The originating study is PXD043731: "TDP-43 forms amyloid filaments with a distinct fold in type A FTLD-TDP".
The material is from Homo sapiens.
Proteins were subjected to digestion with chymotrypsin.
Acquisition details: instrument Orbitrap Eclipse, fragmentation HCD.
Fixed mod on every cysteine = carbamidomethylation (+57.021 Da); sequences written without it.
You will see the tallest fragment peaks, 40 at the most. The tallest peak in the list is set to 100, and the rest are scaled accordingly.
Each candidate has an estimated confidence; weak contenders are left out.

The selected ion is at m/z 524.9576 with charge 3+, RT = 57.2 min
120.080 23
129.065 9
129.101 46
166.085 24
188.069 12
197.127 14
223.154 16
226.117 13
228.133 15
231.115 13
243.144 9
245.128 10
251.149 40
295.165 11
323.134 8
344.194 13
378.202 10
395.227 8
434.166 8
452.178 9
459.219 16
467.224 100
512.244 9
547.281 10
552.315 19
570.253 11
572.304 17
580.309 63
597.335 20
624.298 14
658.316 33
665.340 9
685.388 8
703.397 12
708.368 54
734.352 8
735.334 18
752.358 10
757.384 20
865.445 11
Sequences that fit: {"KADGGTQVIDTKNIL": 0.60}
Fragment matches:
120.080 23 ?
129.065 9 ?
129.101 46 ?
166.085 24 ?
188.069 12 ?
197.127 14 ?
223.154 16 ?
226.117 13 ?
228.133 15 ?
231.115 13 ?
243.144 9 ?
245.128 10 ?
251.149 40 ?
295.165 11 ?
323.134 8 ?
344.194 13 ?
378.202 10 ?
395.227 8 ?
434.166 8 ?
452.178 9 ?
459.219 16 ?
467.224 100 ?
512.244 9 b6-18
547.281 10 ?
552.315 19 ?
570.253 11 ?
572.304 17 ?
580.309 63 ?
597.335 20 ?
624.298 14 ?
658.316 33 b7
665.340 9 ?
685.388 8 y6-18
703.397 12 y6
708.368 54 ?
734.352 8 ?
735.334 18 ?
752.358 10 ?
757.384 20 b8
865.445 11 ?